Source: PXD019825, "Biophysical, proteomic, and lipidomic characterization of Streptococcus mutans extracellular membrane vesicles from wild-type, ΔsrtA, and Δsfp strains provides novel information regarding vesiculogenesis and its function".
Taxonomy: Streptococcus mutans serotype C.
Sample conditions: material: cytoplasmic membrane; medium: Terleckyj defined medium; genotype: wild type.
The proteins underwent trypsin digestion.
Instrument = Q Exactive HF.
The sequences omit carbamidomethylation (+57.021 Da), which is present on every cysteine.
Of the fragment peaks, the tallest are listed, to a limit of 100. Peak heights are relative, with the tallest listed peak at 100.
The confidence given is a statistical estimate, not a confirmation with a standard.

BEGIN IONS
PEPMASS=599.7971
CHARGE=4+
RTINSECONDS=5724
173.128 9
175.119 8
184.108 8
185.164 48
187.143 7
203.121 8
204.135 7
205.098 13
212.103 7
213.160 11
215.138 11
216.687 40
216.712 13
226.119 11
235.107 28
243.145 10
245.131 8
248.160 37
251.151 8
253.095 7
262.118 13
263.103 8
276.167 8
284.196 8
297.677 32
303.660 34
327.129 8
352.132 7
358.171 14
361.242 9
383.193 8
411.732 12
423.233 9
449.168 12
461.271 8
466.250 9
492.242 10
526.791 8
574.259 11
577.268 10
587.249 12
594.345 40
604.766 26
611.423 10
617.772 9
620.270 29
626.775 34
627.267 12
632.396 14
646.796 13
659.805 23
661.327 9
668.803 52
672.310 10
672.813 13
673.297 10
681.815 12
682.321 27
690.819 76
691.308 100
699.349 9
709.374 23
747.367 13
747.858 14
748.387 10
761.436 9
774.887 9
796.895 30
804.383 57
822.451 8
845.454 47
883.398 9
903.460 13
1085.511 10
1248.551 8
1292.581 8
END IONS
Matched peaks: {"y2": 248.160, "y3": 361.242, "y6": 632.396, "y12 2+": 690.819, "y13 2+": 747.367, "y14 2+": 796.895, "b2": 243.145, "b3": 358.171, "b5": 620.270, "b6": 691.308, "b7": 804.383, "b8": 903.460, "y8-NH3": 883.398, "y12-H2O 2+": 681.815, "y12-NH3 2+": 682.321, "b2-NH3": 226.119, "b6-H2O": 673.297, "int(AIV)": 284.196, "int(DFDA)": 449.168}
Peptide matches:
* NKDFDAIVIPGYYTETGLITK plus a calcium ion in place of two protons (+37.947 Da), site not determined (0.90)
Source protein: ABC transporter substrate-binding protein (IGS65_000420, A0AAX1K2I9)
Residues: 230-250
Protein's organism: Streptococcus mutans